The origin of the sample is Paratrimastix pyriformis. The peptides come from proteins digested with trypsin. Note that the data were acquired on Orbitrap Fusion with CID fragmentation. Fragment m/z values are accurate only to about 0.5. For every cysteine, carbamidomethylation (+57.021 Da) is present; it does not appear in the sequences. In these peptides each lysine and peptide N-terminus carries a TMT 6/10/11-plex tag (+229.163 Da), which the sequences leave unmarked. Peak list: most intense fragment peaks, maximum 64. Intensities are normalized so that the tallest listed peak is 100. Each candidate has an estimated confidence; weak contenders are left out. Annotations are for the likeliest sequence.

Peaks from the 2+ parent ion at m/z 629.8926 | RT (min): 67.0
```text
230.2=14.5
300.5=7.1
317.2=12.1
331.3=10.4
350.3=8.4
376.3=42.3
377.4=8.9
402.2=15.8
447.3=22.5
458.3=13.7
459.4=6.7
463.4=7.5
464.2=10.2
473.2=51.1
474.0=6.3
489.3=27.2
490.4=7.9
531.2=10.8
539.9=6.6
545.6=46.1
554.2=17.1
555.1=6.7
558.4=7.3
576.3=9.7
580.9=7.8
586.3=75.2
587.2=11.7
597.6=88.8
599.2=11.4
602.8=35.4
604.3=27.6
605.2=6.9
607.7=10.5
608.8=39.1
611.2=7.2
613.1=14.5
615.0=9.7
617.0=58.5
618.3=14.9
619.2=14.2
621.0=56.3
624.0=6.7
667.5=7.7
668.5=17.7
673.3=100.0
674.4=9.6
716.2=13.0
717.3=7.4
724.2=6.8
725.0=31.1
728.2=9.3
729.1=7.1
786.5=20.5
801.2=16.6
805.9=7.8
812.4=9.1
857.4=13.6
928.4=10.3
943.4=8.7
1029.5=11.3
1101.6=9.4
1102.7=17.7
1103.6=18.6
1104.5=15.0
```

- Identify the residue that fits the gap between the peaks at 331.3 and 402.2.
  Between the peaks lies a gap of 70.9, matching alanine (A), for which the residue mass is 71.0.

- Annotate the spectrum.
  {"y4": 673.3, "b4": 586.3, "prec-H2O^2": 621.0, "b3": 473.2, "y1": 376.3, "y2": 447.3, "y5": 786.5, "b2": 402.2, "y6": 857.4, "b4 iso1": 587.2, "b1": 331.3, "y7": 928.4, "y3": 576.3, "y4 iso1": 674.4, "b6": 812.4, "y1 iso1": 377.4, "b3 iso1": 474.0}

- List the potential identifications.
  TAALPEAK (0.99)

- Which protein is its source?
  Acetyl-CoA synthetase (PAPYR_1269, A0ABQ8UX06), residues 531 to 538.

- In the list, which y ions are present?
  y1, y2, y3, y4, y5, y6 and y7.

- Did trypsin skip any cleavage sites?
  No.

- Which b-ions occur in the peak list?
  b1, b2, b3, b4 and b6.